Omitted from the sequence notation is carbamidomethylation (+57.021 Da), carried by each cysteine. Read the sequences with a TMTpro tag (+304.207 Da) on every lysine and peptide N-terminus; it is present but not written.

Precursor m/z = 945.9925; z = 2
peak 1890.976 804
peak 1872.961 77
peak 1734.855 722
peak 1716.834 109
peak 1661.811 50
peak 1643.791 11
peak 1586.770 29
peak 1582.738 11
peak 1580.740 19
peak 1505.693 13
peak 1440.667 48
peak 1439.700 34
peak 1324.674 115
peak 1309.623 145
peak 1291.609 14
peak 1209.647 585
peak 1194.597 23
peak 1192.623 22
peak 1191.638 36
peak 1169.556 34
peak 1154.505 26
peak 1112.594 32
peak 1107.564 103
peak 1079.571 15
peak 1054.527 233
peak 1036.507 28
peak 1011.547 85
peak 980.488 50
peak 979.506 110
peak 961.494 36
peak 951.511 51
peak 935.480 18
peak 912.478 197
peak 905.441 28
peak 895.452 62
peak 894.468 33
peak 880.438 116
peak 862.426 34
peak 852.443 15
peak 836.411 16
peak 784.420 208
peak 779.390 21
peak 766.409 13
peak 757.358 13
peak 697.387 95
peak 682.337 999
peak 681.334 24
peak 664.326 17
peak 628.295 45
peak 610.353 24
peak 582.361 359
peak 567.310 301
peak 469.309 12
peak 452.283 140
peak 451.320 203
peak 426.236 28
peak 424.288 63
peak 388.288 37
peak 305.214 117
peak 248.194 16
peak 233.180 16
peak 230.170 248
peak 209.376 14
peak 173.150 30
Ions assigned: 682.337 (b3); 1890.976 (prec); 1209.647 (y8); 582.361 (y2); 567.310 (b2); 784.420 (y4); 451.320 (y1); 912.478 (y5); 1309.623 (b9); 452.283 (b1); 305.214 (cleaved tag); 880.438 (b5); 1324.674 (y9); 979.506 (b6); 1107.564 (b7); 697.387 (y3); 1011.547 (y6); 424.288 (a1); 895.452 (y5-NH3); 951.511 (a6); 1440.667 (b10); 628.295 (PTVQSD internal); 961.494 (b6-H2O); 1191.638 (y8-H2O); 1439.700 (y10); 862.426 (b5-H2O); 894.468 (y5-H2O); 1112.594 (y7); 426.236 (PTVQ internal); 1194.597 (b8); 1192.623 (y8-NH3); 779.390 (b4); 664.326 (b3-H2O); 1079.571 (a7); 852.443 (a5); 1291.609 (b9-H2O); 766.409 (y4-H2O)
Potential peptides:
* FDDPTVQSDMK [0.99]
Mods: only the fixed ones
Error: +0.8 ppm
Explained intensity: 74%
Bond coverage: 10 of 10
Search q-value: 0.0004
Measured neutral mass: 1889.970 Da
Residues the ladder does not order: none

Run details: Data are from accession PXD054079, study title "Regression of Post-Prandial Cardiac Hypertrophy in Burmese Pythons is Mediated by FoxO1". Sample organism: Python bivittatus. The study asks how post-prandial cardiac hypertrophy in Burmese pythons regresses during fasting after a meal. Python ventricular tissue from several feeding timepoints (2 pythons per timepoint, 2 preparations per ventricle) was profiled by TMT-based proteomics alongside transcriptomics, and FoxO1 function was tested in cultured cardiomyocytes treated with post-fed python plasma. Conditions of this sample: material: heart ventricle tissue; mixed: pooled feeding timepoints (TMT multiplex). The proteins underwent trypsin digestion. Instrument | Q Exactive HF-X. Where isotope peaks gave a fragment's charge, it was converted to its singly charged m/z.